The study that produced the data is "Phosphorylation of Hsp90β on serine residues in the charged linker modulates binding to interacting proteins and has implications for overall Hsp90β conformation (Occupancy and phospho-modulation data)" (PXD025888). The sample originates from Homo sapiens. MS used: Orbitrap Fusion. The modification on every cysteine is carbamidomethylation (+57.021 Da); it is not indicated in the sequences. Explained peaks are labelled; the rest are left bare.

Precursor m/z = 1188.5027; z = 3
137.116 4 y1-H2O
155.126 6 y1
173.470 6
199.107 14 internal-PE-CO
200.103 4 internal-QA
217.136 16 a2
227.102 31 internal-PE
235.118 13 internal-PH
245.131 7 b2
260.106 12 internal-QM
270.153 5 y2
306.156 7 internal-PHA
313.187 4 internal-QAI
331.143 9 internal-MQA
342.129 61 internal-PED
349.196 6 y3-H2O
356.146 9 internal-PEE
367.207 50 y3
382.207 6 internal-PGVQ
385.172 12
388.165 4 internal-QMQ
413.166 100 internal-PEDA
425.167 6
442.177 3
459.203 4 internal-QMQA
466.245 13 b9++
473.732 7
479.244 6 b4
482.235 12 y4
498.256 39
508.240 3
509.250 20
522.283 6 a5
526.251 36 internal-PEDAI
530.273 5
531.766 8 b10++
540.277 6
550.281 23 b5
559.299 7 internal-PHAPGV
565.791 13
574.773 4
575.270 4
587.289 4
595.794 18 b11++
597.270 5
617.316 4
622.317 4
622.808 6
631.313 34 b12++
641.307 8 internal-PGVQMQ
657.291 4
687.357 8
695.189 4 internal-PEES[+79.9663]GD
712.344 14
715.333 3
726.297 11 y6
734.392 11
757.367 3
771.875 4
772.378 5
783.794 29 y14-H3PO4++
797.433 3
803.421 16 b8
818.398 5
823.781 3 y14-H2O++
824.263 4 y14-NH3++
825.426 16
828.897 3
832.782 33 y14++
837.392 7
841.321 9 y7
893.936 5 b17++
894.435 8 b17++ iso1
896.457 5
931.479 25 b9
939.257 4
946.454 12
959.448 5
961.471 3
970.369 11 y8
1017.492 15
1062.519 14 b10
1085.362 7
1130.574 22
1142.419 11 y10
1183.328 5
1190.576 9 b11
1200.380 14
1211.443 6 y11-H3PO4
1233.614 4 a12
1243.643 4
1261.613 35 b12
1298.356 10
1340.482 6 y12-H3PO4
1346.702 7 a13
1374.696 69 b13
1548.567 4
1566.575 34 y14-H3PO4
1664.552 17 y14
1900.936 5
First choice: MLPHAPGVQMQAIPEDAIPEES[+79.9663]GDEDEDDPDK[+8.0142]
Conf.: 99%
Modified residues: phosphorylation on S22 and a heavy SILAC label on K32; Chemical formula: C139[13C]6H224N35[15N]2O61PS2; Calculated monoisotopic mass: 3562.4884 Da; Precursor error: -0.6 ppm; From protein: Histone deacetylase 1 (HDAC1, Q13547); Location: 372-403; Taxon: Homo sapiens; Precursor neutral mass: 3562.486 Da; Order taken from the database: M1-L2, P3-H4, P6-V8, P14-A17, P19-S22, G23-D24, E27-D28